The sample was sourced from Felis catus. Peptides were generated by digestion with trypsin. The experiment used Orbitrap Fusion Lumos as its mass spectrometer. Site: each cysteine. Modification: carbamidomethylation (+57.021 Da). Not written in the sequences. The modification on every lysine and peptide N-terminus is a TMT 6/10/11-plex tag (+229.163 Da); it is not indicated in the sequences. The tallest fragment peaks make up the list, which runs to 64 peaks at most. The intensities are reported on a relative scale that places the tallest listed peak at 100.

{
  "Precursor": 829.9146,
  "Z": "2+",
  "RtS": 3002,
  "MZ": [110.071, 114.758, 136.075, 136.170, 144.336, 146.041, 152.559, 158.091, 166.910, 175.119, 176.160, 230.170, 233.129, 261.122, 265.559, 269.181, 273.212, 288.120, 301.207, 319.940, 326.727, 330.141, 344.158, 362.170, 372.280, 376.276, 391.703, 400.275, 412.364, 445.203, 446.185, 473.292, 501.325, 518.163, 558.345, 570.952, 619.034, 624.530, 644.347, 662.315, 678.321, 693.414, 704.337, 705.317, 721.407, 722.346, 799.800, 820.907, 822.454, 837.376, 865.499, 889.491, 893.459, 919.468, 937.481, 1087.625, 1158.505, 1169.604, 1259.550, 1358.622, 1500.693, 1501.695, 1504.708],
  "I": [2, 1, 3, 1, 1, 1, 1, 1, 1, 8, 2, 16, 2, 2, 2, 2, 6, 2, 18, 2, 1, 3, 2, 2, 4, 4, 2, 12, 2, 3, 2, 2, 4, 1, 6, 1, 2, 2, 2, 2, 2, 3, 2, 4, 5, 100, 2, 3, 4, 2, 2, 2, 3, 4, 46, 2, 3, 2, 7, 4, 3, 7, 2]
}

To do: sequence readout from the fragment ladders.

The precursor's neutral mass is 1657.815 Da, given m/z 829.9146 and charge 2+.

y ladder, read from the C-terminal end, beginning with water plus a proton (19.018):
y1 175.119: +156.101 = R
y 722.346: +547.227 = residues not identified by this step
y 837.376: +115.030 = D
y 1158.505: +321.129 = residues not identified by this step
y 1259.550: +101.045 = T
y 1358.622: +99.072 = V
Last y ion to MH+: 300.20 = A with the terminal +229.16

b series from the N-terminal end, starting value H+ (1.007):
b1 301.207: +300.200 = A with the terminal +229.16
b2 400.275: +99.068 = V
b3 501.325: +101.050 = T
b4 558.345: +57.020 = G
b5 721.407: +163.062 = Y
b6 822.454: +101.047 = T
b7 937.481: +115.027 = D

So far the sequence reads AVTGYTD[gap 547.227]R, with masses in place of the unread parts.

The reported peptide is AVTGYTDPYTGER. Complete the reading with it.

- PYTGE: calculated 547.228, observed 547.227
Its calculated mass is 1657.815 Da, and the precursor gives 1657.815.

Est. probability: 0.99
Annotation: y1+ +R = 175.119, y6+ = 722.346, y7+ +D = 837.376, y10+ +GYT = 1158.505, y11+ +T = 1259.550, y12+ +V = 1358.622, b1+ +A = 301.207, b2+ +V = 400.275, b3+ +T = 501.325, b4+ +G = 558.345, b5+ +Y = 721.407, b6+ +T = 822.454, b7+ +D = 937.481, y1-NH3+ = 158.091, y3-NH3+ = 344.158, y4-NH3+ = 445.203, y6-H2O+ = 704.337, y6-NH3+ = 705.317, b7-H2O+ = 919.468, a1+ = 273.212, a2+ = 372.280, a5+ = 693.414, precursor-H2O++ = 820.907, int(PY-CO) = 233.129, int(PY) = 261.122, int(TGE) = 288.120, int(PYT) = 362.170, imm Y = 136.075, tag ion = 230.170